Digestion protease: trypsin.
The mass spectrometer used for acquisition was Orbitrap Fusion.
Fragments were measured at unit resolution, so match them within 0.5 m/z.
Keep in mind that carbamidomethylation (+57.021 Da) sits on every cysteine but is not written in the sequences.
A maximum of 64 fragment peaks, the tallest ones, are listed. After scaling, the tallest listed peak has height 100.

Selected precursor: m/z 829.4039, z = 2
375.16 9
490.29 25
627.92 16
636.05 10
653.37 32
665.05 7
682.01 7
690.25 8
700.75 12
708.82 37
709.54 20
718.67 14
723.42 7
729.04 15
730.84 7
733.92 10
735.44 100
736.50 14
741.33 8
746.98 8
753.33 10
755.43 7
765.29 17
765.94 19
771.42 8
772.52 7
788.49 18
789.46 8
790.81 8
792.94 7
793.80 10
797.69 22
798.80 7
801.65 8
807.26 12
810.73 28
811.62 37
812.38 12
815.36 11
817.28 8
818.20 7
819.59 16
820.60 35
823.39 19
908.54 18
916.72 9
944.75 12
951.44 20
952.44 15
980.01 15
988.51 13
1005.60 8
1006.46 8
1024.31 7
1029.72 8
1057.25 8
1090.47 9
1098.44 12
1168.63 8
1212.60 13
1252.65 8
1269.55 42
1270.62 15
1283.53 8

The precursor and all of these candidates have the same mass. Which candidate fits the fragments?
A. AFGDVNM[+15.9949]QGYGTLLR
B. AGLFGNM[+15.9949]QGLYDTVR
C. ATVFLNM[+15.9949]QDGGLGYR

B

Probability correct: 0.99
Peak annotations: y11 = 1269.55, y12++ = 708.82, precursor-H2O++ = 820.60, y5 = 653.37, y4 = 490.29, y8 = 951.44, y7 = 823.39, y13++ = 765.29, y11 iso1 = 1270.62, y8 iso1 = 952.44, y10 = 1212.60, b10-NH3 = 988.51, y9 = 1098.44, y14++ = 793.80, y3 = 375.16, b8-H2O = 817.28, b11 = 1168.63, b7-NH3 = 690.25, b12 = 1283.53, b10 = 1005.60